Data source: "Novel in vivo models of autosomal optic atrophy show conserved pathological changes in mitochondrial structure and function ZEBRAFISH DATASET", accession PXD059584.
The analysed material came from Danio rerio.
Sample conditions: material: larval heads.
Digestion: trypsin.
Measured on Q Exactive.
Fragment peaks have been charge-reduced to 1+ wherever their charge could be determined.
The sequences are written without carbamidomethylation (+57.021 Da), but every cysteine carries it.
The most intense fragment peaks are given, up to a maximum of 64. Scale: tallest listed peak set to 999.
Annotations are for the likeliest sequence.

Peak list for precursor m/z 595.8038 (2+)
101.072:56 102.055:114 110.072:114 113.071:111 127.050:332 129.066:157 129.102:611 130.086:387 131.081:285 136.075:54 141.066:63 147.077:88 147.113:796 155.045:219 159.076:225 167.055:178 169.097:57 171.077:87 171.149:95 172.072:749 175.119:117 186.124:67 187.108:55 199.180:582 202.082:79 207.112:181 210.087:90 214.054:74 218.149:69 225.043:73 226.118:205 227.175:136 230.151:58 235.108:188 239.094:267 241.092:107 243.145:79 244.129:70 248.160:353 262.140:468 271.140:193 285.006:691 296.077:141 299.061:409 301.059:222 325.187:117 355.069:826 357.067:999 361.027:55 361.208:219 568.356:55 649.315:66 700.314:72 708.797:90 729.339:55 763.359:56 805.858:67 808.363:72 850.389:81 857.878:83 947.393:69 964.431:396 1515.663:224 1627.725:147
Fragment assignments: 147.113 y1+; 649.315 y6+; 763.359 y7+; 850.389 y8+; 964.431 y9+; 227.175 b2+; 129.102 y1-H2O+; 130.086 y1-NH3+; 199.180 a2+
Candidates, best first:
#1 LINSNSDSNVK (confidence 99%)
Modifications: none
Mass error: -0.7 ppm
Explained intensity: 23%
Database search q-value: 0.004
Source protein: Ectonucleotide pyrophosphatase/phosphodiesterase 1 (enpp1, B0JZL7)
Residues: 611-621
Taxon: Danio rerio
Order not shown by the fragments: S6-V10